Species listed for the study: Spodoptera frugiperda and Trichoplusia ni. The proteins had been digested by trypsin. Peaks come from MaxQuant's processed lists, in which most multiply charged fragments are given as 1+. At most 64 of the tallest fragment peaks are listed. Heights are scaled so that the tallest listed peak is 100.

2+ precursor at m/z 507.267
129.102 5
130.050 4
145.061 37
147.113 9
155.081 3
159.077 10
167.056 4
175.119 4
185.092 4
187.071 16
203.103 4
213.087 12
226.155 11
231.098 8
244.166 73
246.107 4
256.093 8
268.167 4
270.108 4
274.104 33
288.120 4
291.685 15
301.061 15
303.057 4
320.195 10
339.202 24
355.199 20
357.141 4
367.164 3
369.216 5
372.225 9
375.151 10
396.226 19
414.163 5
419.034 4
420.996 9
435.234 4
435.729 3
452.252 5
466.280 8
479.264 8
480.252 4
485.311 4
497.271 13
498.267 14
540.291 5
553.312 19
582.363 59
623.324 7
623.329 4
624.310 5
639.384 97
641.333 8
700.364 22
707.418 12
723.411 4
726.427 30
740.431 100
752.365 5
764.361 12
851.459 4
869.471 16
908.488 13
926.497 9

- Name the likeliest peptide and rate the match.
  SGETGPLQPK
Confidence in the match: 99%
Alternatives: n/a

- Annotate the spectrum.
  129.102: y1-H2O, 145.061: b2, 147.113: y1, 155.081: int GP, 159.077: int TG, 187.071: int GE, 203.103: int ET-CO, 213.087: int ET-H2O, 226.155: y2-H2O, 231.098: int ET, 244.166: y2, 246.107: a3, 256.093: b3-H2O, 268.167: int GPL, 270.108: int GET-H2O, 274.104: b3, 288.120: int GET, 291.685: y5(2+), 320.195: y6(2+), 339.202: int PLQ, 355.199: y3-NH3, 357.141: b4-H2O, 369.216: int TGPL, 372.225: y3, 375.151: b4, 396.226: int GPLQ, 414.163: b5-H2O, 485.311: y4, 498.267: prec-H2O(2+), 582.363: y5, 639.384: y6, 723.411: y7-NH3, 740.431: y7, 752.365: b8-H2O, 851.459: y8-H2O, 869.471: y8, 908.488: y9-H2O, 926.497: y9